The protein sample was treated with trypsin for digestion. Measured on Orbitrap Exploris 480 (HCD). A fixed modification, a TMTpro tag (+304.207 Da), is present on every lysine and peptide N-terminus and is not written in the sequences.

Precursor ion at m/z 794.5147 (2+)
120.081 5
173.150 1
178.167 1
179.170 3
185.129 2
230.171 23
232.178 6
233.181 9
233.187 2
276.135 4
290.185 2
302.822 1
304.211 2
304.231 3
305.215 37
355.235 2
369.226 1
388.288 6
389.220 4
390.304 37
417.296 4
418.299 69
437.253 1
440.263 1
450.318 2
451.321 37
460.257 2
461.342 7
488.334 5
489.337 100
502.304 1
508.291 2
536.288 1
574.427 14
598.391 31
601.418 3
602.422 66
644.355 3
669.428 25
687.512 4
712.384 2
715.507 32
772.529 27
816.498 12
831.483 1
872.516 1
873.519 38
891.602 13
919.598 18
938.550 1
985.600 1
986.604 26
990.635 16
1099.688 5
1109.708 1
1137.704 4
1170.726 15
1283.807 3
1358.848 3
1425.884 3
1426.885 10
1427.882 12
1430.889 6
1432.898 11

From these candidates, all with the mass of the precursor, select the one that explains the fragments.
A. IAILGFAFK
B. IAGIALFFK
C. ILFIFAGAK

Answer: A
Matched b and y fragment ions: 16 for A, 8 for B and 4 for C.

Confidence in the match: 99%
Identified fragments: 120.081 F immonium | 185.129 internal AI | 276.135 internal GFA | 305.215 whole tag | 355.235 internal AILG | 389.220 internal LGFA | 390.304 a1 | 418.299 b1 | 451.321 y1 | 461.342 a2 | 489.337 b2 | 574.427 a3 | 598.391 y2 | 602.422 b3 | 669.428 y3 | 687.512 a4 | 715.507 b4 | 772.529 b5 | 816.498 y4 | 873.519 y5 | 891.602 a6 | 919.598 b6 | 986.604 y6 | 990.635 b7 | 1099.688 y7 | 1109.708 a8 | 1137.704 b8 | 1170.726 y8